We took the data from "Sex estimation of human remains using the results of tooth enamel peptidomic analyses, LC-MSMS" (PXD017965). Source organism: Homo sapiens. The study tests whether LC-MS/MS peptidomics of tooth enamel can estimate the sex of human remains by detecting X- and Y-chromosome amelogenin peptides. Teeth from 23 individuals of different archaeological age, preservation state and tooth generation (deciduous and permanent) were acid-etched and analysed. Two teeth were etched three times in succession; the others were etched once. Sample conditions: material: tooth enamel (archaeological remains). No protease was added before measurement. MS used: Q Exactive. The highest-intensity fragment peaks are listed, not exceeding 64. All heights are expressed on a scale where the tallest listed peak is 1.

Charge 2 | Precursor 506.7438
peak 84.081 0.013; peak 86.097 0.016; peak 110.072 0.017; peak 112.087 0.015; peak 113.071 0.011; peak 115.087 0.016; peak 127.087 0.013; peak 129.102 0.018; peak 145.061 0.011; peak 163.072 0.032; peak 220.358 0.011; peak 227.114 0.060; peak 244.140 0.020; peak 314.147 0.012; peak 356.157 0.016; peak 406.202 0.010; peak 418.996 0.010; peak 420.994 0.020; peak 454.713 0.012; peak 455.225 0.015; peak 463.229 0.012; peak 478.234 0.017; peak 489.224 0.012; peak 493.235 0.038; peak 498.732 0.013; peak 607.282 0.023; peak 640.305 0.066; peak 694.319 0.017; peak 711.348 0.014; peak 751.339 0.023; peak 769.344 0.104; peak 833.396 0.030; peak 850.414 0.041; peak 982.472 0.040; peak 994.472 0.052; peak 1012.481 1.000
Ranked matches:
1. RSEFSSRSG (95%)
Molecular formula: C40H65N15O16; Calculated mass: 1011.4734 Da; Mass error: -0.3 ppm; Bond coverage: 6 of 8; Observed mass: 1011.473 Da; Order not shown by the fragments: R1-S2, S8-G9
Fragment matches:
peak 84.081 0.013 [?]; peak 86.097 0.016 [?]; peak 110.072 0.017 [?]; peak 112.087 0.015 [imm. R-NH3]; peak 113.071 0.011 [?]; peak 115.087 0.016 [?]; peak 127.087 0.013 [?]; peak 129.102 0.018 [?]; peak 145.061 0.011 [y2-H2O]; peak 163.072 0.032 [y2]; peak 220.358 0.011 [?]; peak 227.114 0.060 [b2-NH3]; peak 244.140 0.020 [b2]; peak 314.147 0.012 [?]; peak 356.157 0.016 [b3-NH3]; peak 406.202 0.010 [y4]; peak 418.996 0.010 [?]; peak 420.994 0.020 [?]; peak 454.713 0.012 [?]; peak 455.225 0.015 [?]; peak 463.229 0.012 [?]; peak 478.234 0.017 [?]; peak 489.224 0.012 [?]; peak 493.235 0.038 [y5]; peak 498.732 0.013 [?]; peak 607.282 0.023 [b5]; peak 640.305 0.066 [y6]; peak 694.319 0.017 [b6]; peak 711.348 0.014 [?]; peak 751.339 0.023 [y7-H2O]; peak 769.344 0.104 [y7]; peak 833.396 0.030 [b7-NH3]; peak 850.414 0.041 [b7]; peak 982.472 0.040 [?]; peak 994.472 0.052 [?]; peak 1012.481 1.000 [parent]